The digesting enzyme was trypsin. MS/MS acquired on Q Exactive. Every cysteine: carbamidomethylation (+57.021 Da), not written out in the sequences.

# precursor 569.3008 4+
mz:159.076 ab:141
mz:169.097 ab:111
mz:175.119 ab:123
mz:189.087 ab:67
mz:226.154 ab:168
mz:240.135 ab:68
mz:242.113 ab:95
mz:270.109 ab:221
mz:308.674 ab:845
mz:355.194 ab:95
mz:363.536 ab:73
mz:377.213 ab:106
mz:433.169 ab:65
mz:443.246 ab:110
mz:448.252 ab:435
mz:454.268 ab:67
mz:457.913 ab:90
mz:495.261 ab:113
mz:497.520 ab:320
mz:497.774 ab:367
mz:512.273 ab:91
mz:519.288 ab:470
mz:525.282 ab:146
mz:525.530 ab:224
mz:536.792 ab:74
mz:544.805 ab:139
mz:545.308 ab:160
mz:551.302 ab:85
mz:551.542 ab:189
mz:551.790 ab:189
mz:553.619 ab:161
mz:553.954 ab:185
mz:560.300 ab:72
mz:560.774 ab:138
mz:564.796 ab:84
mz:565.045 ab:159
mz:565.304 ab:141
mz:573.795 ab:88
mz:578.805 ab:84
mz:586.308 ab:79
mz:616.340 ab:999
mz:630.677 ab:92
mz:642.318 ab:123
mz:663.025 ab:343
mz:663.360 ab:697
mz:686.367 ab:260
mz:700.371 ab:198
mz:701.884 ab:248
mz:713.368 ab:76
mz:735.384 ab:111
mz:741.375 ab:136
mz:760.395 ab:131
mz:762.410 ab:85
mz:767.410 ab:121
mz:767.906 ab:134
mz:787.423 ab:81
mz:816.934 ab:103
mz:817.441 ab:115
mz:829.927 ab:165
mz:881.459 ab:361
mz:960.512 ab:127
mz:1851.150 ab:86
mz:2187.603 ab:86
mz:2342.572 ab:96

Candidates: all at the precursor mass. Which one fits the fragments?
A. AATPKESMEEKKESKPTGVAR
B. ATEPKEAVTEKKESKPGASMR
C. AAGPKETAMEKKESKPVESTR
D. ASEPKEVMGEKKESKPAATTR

D, namely ASEPKEVMGEKKESKPAATTR. b and y ions that find a matching peak: 1 for A, 1 for B, 1 for C and 19 for D.

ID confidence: 99%
Fragment matches: b2 = 159.076, int. PA = 169.097, y1 = 175.119, int. PK = 226.154, int. PAA = 240.135, b3-H2O = 270.109, y6^2 = 308.674, int. EPK = 355.194, y10^3 = 363.536, y3 = 377.213, y4 = 448.252, int. PKEV = 454.268, b5-H2O = 495.261, y18^4 = 497.520, y18^4 13C = 497.774, y5 = 519.288, y10^2 = 544.805, y10^2 13C = 545.308, y20^4 = 551.542, y20^4 13C = 551.790, b15^3 = 553.619, b15^3 13C = 553.954, precursor-H2O^4 = 564.796, precursor-NH3^4 = 565.045, y6 = 616.340, y17^3 = 630.677, y18^3 = 663.025, y18^3 13C = 663.360, y13^2 = 701.884, b7 = 741.375, y14^2 = 767.410, y14^2 13C = 767.906, y15^2 = 816.934, y15^2 13C = 817.441, b15^2 = 829.927, y16^2 = 881.459, y9 = 960.512